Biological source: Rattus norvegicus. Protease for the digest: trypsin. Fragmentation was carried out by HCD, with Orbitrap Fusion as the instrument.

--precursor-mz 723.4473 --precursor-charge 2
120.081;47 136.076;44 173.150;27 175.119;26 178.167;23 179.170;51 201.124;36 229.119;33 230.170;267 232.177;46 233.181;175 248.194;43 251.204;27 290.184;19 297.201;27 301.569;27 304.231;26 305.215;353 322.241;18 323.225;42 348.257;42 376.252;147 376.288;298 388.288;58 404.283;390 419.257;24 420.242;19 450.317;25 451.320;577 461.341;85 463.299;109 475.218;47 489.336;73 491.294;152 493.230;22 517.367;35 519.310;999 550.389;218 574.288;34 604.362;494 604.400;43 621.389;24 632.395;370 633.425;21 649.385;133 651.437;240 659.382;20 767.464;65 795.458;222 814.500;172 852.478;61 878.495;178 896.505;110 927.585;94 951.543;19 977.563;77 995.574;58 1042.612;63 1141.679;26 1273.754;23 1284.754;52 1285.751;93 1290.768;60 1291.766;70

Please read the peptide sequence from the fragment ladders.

Charge 2+ and m/z 723.4473 put the neutral mass of the precursor at 1444.880 Da.

The y ladder begins at 19.018 (water plus a proton) and is read from the C-terminus:
y1 451.320: +432.302 = K(+304.21)
y2 550.389: +99.069 = V
y3 651.437: +101.048 = T
y4 814.500: +163.063 = Y
y5 927.585: +113.085 = L/I
y6 1042.612: +115.027 = D
MH+ - last y ion: 403.28 = V with the terminal +304.21

Reading the b ions from the N-terminus, with a proton (1.007) as the start:
b1 404.283: +403.276 = V with the terminal +304.21
b2 519.310: +115.027 = D
b3 632.395: +113.085 = L/I
b4 795.458: +163.063 = Y
b5 896.505: +101.047 = T
b6 995.574: +99.069 = V
Gap from the last b ion to MH+ - H2O: 432.30 = K(+304.21)

The match is the peptide [TMTpro]-VDIYTVK[TMTpro]. Its calculated mass is 1444.879 Da. Note that the steps do not separate L from I.

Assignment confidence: 0.99
Peak annotations: 451.320 = y1 +K[TMTpro] | 550.389 = y2 +V | 651.437 = y3 +T | 814.500 = y4 +Y | 927.585 = y5 +I | 1042.612 = y6 +D | 404.283 = b1 +[TMTpro]-V | 519.310 = b2 +D | 632.395 = b3 +I | 795.458 = b4 +Y | 896.505 = b5 +T | 995.574 = b6 +V | 633.425 = y3-H2O | 878.495 = b5-H2O | 977.563 = b6-H2O | 376.288 = a1 | 604.400 = a3 | 767.464 = a4 | 201.124 = int. TV | 229.119 = int. DI | 493.230 = int. DIYT | 136.076 = Imm-Y | 305.215 = cleaved tag